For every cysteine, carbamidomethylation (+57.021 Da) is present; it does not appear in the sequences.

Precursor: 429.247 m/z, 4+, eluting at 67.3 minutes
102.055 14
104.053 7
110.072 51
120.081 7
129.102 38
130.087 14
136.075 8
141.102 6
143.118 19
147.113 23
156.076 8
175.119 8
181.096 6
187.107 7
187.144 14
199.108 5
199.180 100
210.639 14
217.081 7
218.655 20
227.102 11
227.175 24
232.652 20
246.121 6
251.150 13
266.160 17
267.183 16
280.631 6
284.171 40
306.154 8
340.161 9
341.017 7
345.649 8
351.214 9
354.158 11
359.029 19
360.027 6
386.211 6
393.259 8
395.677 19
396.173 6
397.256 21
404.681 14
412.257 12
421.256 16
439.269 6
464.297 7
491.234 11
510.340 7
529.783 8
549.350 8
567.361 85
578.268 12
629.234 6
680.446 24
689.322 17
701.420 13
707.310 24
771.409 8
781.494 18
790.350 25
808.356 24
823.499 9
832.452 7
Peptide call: ILPAHGQSETIGILHK, secure, 99%
Modifications: none | Cleavages seen: 8 of 15 | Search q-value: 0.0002 | Species: Mus musculus | Measured neutral mass: 1712.959 Da
Annotation: y(1) 147.113 | y(2) 284.171 | y(3) 397.256 | y(4) 510.340 | y(5) 567.361 | y(6) 680.446 | y(7) 781.494 | b(2) 227.175 | y(1)-18 129.102 | y(1)-17 130.087 | y(2)-18 266.160 | a(2) 199.180 | int PAH 306.154 | int GILH 421.256 | int PAHGQ 491.234 | int PAHGQS 578.268 | imm E 102.055 | imm H 110.072

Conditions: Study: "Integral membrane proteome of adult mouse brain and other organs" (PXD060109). Sampled organism(s): Mus musculus. Conditions of this sample: genotype: wild type; material: intestine; extract: integral membrane fraction (carbonate-extracted); time: adult. Protease for the digest: trypsin.